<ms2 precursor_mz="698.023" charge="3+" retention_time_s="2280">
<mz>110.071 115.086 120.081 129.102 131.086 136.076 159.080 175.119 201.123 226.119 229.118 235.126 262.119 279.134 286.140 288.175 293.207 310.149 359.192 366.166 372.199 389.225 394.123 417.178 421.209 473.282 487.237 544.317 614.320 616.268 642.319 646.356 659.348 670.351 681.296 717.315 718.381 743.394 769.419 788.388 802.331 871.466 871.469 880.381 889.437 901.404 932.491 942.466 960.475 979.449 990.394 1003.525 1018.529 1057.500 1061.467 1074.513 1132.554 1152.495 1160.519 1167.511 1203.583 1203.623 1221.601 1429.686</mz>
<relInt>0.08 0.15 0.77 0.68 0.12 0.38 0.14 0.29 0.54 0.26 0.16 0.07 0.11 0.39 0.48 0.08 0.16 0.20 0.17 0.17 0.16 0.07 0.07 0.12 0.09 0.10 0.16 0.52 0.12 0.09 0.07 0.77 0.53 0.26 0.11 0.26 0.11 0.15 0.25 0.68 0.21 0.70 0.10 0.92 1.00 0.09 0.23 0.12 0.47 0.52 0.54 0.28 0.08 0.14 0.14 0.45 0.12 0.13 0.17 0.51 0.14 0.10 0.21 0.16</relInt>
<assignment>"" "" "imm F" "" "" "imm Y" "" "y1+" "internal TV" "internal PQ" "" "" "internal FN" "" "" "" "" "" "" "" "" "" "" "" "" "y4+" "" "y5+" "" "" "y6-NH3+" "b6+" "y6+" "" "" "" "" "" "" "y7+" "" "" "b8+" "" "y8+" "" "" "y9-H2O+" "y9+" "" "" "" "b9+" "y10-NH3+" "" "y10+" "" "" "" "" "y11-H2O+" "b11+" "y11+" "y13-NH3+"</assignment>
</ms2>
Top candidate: GTVKPYPQFNATEDANALR (99%)
Mods: none
Monoisotopic mass: 2091.0385 Da
Share of listed intensity explained: 45%
Bonds covered: 10 of 18
Order taken from the database: G1-Y6, P7-Q8, N16-L18

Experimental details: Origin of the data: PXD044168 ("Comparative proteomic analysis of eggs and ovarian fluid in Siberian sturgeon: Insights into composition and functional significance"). In terms of species, the sample is from Acipenser baerii. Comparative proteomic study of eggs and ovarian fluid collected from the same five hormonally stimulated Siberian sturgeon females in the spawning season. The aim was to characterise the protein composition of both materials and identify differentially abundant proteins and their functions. Proteolysis: trypsin. The instrument was Orbitrap Exploris 480.